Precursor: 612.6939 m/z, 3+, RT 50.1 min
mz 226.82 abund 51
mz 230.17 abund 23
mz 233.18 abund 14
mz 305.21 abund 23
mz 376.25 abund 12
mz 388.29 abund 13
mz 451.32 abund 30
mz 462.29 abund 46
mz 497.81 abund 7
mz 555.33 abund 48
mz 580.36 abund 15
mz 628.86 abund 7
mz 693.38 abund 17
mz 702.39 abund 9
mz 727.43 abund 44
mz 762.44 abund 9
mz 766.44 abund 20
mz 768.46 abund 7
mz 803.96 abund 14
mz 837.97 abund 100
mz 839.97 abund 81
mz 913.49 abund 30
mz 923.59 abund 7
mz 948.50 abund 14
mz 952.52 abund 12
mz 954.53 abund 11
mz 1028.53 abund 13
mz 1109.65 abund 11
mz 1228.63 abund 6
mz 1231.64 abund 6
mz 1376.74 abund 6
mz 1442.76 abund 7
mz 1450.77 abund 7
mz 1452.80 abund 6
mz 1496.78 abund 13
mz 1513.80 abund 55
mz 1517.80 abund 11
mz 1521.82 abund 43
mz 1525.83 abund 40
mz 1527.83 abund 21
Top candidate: [TMTpro]-AK[TMTpro]DADFEK[TMTpro] - 99%
Chemical formula: C64[13C]21H137N13[15N]6O24 | Explained intensity: 34% | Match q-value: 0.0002 | Species: Bdellovibrio bacteriovorus | Precursor neutral mass: 1835.060 Da
Annotation:
* 305.21 = intact tag
* 376.25 = b1
* 451.32 = y1
* 462.29 = b3 2+
* 497.81 = b4 2+
* 555.33 = b5 2+
* 580.36 = y2
* 628.86 = b6 2+
* 693.38 = b7 2+
* 727.43 = y3
* 913.49 = y5
* 923.59 = b3
* 1028.53 = y6
* 1109.65 = b5

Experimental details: This one is from Bdellovibrio bacteriovorus HD100. Sample details: strain: HD100 and K-12 MG1655; material: cell pellet; genotype: wild type; medium: Ca/HEPES buffer. The protease here was trypsin. The spectra were recorded on Orbitrap Fusion Lumos.